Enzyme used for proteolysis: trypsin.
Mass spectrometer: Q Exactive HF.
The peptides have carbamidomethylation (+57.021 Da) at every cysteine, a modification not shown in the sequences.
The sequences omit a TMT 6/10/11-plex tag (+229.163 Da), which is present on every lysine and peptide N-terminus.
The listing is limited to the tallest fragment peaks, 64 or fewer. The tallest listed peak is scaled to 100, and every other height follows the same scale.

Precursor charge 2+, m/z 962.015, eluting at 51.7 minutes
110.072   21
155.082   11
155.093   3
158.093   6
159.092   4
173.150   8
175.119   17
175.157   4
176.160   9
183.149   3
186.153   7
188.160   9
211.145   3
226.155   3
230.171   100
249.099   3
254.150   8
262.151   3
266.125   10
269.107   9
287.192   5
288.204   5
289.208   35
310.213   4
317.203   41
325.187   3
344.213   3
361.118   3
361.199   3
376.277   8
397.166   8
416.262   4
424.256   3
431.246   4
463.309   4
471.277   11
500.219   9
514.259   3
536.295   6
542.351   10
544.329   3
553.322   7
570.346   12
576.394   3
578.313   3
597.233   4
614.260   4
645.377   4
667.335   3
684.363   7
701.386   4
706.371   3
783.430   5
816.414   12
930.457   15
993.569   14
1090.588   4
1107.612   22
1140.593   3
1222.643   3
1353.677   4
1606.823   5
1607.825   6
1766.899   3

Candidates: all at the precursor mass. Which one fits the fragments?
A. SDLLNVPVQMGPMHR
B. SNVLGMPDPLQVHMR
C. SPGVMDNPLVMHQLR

C. The counts of b and y ions that match are 3 for A, 6 for B and 18 for C.

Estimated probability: 0.99
Marked peaks: imm H = 110.072 | internal PG = 155.082 | y(1)-NH3 = 158.093 | y(1) = 175.119 | internal PL-CO = 183.149 | internal PL = 211.145 | cleaved tag = 230.171 | internal PGV = 254.150 | internal HQ = 266.125 | internal MH = 269.107 | y(2) = 288.204 | a(1) = 289.208 | internal PLV = 310.213 | b(1) = 317.203 | internal NPL = 325.187 | internal MDN = 361.118 | internal MHQ = 397.166 | y(3) = 416.262 | internal NPLV = 424.256 | b(3) = 471.277 | internal PGVMD = 500.219 | y(4)-NH3 = 536.295 | a(4) = 542.351 | y(4) = 553.322 | b(4) = 570.346 | internal PLVMH = 578.313 | internal PGVMDN = 614.260 | y(5)-NH3 = 667.335 | y(5) = 684.363 | b(5) = 701.386 | internal PLVMHQ = 706.371 | y(6) = 783.430 | b(6) = 816.414 | b(7) = 930.457 | y(8) = 993.569 | y(9)-NH3 = 1090.588 | y(9) = 1107.612 | b(9) = 1140.593 | y(10) = 1222.643 | y(11) = 1353.677 | y(14) = 1606.823 | y(14) 13C = 1607.825